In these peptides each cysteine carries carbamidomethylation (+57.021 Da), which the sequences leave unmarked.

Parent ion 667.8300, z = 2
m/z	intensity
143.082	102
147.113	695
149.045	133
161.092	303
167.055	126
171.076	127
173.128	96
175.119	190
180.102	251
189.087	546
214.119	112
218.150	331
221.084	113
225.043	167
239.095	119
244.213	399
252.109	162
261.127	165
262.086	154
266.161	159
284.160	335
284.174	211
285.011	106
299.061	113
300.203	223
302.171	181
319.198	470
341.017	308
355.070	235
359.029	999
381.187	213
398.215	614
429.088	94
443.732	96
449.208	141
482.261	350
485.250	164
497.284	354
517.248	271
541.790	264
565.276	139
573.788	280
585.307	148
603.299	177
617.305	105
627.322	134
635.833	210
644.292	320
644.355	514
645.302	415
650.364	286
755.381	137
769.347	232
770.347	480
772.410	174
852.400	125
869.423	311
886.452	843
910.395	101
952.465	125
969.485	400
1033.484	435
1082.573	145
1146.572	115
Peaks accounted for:
886.45: y7+
147.11: y1+
398.22: y3+
189.09: b2+
644.36: y5+
1033.48: y8+
969.49: y8-CH4SO+
497.28: y4+
284.16: b3-H2O+
869.42: y7-NH3+
161.09: a2+
573.79: y9++
517.25: y8++
541.79: y9-CH4SO++
381.19: y3-NH3+
284.17: y2+
635.83: precursor-CH4SO++
302.17: b3+
772.41: y6+
261.13: internal LM[Oxidation]
485.25: y8-CH4SO++
252.11: internal NH
266.16: y2-H2O+
262.09: internal M[Oxidation]N
585.31: y10-CH4SO++
1082.57: y9-CH4SO+
449.21: b4+
565.28: y9-NH3++
755.38: y6-NH3+
627.32: y5-NH3+
171.08: b2-H2O+
1146.57: y9+
214.12: internal VN
617.31: y10++
443.73: y7++
Best hit: TSLM[Oxidation]NQFVNHK (almost certain, 99%)
PTMs: oxidation on M4 | Calculated mass: 1333.6449 Da | Precursor mass error: +0.4 ppm | Explained intensity: 57% | Cleavages seen: 10 of 10 | Protein: Small GTPase Rab7A (EHI_192810, A0A8U0WPK6) | Location: 21-31 | Order taken from the database: none

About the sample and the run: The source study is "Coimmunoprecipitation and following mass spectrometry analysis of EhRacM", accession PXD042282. The material is from Entamoeba histolytica HM-1:IMSS. Experimental condition: strain: HM-1:IMSS; material: trophozoites; genotype: HA-EhRacM overexpression; treatment: DSP crosslinking; medium: BIS medium; extract: anti-HA co-immunoprecipitation eluate. Digestion protease: trypsin. Tandem mass spectra were obtained on Orbitrap Fusion Lumos.